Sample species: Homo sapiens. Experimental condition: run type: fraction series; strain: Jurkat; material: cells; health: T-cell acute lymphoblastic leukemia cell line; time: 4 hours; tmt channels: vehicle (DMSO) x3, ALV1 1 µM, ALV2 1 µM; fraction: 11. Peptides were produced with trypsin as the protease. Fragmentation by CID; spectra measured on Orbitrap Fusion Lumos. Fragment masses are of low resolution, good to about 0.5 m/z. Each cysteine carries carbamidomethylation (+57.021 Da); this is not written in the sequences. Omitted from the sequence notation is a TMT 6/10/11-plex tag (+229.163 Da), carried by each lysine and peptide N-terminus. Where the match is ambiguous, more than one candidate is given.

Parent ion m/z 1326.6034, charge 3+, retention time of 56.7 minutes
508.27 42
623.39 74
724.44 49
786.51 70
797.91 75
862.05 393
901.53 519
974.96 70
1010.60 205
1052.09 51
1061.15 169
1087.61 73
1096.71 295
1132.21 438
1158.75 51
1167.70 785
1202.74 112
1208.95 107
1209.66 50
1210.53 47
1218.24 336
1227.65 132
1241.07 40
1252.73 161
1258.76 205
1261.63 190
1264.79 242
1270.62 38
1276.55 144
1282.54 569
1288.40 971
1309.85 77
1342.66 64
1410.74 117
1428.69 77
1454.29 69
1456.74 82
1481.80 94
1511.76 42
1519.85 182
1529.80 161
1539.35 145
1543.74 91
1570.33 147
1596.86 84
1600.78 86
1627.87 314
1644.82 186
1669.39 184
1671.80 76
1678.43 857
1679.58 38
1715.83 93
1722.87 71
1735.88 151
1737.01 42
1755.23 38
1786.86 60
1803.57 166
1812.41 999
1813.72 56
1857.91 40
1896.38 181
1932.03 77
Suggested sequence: NAGNAEDPHTETQQPEATAAATSNPSSMTDTPGNPAAP (99%)
Modified residues: only the fixed ones
Elemental formula: C159[13C]4H254N47[15N]O66S
Precursor error: +1.6 ppm
Matched intensity: 71%
Cleavages seen: 22 of 37
Protein match: BAG family molecular chaperone regulator 3 (BAG3, O95817)
Location: 538-575
Protein's organism: Homo sapiens
Residues whose order the peaks leave open: N1-E6, P8-Q13, P15-E16, P25-S26, P32-G33, P35-A36, A37-P38
Explained peaks:
- 508.27: y6-H2O
- 623.39: y7
- 724.44: y8
- 786.51: b6
- 797.91: b13^2+
- 862.05: b14^2+
- 901.53: b7
- 974.96: b16^2+
- 1010.60: b17^2+
- 1061.15: b18^2+
- 1087.61: b19-H2O^2+
- 1096.71: b19^2+
- 1132.21: b20^2+
- 1167.70: b21^2+
- 1218.24: b22^2+
- 1227.65: y13-H2O
- 1252.73: b23-H2O^2+
- 1261.63: b23^2+
- 1309.85: b24-H2O^2+
- 1342.66: y14
- 1410.74: b26^2+
- 1454.29: b27^2+
- 1456.74: y15
- 1481.80: y30-H2O^2+
- 1519.85: b28^2+
- 1539.35: y31^2+
- 1543.74: y16
- 1570.33: b29^2+
- 1596.86: y32^2+
- 1627.87: b30^2+
- 1644.82: y17
- 1669.39: b31-H2O^2+
- 1678.43: b31^2+
- 1715.83: y18
- 1722.87: b14
- 1755.23: b33^2+
- 1786.86: y19
- 1803.57: b34-H2O^2+
- 1812.41: b34^2+
- 1857.91: y20
- 1896.38: b36^2+